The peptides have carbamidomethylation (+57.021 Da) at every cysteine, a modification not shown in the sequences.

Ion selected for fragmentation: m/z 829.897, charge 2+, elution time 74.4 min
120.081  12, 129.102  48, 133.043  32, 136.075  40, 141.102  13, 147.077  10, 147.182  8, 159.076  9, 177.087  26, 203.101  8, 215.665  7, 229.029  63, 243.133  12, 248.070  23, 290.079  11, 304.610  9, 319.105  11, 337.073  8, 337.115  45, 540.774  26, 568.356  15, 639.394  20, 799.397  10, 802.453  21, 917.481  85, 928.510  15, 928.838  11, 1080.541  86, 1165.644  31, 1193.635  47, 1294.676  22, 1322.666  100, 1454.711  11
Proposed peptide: AVRIQAYDYLECSA
Estimated probability: 99%
Other possibilities: none in contention
PTMs: only the fixed ones; Calculated monoisotopic mass: 1657.7770 Da; Explained intensity: 71%; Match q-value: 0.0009; Source protein: Rho-related GTP-binding protein RhoB (RHOB, P62745); Protein's organism: Homo sapiens; Termini: one end was not made by the enzyme; Order not shown by the fragments: A1-Q5, S13-A14
Labelled peaks: {"133.04": "C(cam) immonium", "136.08": "Y immonium", "159.08": "y2-H2O+", "177.09": "y2+", "243.13": "int LE", "248.07": "int CS", "290.08": "int EC", "319.11": "y3-H2O+", "337.12": "y3+", "540.77": "b9++", "568.36": "b5+", "639.39": "b6+", "802.45": "b7+", "917.48": "b8+", "1080.54": "b9+", "1193.64": "b10+", "1294.68": "a11+", "1322.67": "b11+"}

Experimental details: Species: Homo sapiens. Sample conditions: material: frontal cortex; clinical group: Alzheimer's disease. Digest: Lys-N. Spectra from Orbitrap Eclipse, fragmentation method HCD.